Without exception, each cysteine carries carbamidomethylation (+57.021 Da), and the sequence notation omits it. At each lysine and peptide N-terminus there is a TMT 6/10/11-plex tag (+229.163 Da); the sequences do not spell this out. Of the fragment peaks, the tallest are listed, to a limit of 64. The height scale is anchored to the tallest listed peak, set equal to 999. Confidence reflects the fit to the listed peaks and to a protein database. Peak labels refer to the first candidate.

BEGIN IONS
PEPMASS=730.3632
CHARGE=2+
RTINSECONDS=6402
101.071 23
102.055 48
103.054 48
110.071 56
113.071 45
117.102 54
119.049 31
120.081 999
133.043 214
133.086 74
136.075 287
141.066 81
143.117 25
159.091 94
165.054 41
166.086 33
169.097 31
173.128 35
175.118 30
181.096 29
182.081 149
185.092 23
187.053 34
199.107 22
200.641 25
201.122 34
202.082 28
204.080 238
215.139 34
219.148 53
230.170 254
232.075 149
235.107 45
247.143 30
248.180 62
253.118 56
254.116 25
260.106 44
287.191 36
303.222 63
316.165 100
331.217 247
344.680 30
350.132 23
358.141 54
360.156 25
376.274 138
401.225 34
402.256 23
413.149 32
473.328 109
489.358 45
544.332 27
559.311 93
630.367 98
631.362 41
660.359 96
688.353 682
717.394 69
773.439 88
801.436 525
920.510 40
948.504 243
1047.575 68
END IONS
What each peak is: 102.055 imm. E | 120.081 imm. F | 133.043 imm. C(cam) | 136.075 imm. Y | 182.081 y1 | 204.080 CA-CO internal | 219.148 FV-CO internal | 230.170 tag ion | 232.075 CA internal | 235.107 y2-H2O | 247.143 FV internal | 253.118 y2 | 260.106 VC internal | 303.222 a1 | 331.217 b1 | 358.141 PME internal | 413.149 y3 | 559.311 b3 | 660.359 a4 | 688.353 b4 | 773.439 a5 | 801.436 b5 | 920.510 a6 | 948.504 b6 | 1047.575 b7
Suggested sequence: TPMEIFVCAY, 99%
Mods: only the fixed ones
Elemental formula: C64[13C]4H103N12[15N]O18S2
Explained intensity: 73%
Specificity: one end was not made by the enzyme
Order not shown by the fragments: P2-M3

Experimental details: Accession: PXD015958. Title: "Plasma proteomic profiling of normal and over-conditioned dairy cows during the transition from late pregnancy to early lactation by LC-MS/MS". Biological source: Bos taurus. Experimental condition: strain: Holstein; material: blood plasma. The proteins were cleaved with trypsin. The mass spectrometer was Q Exactive Plus.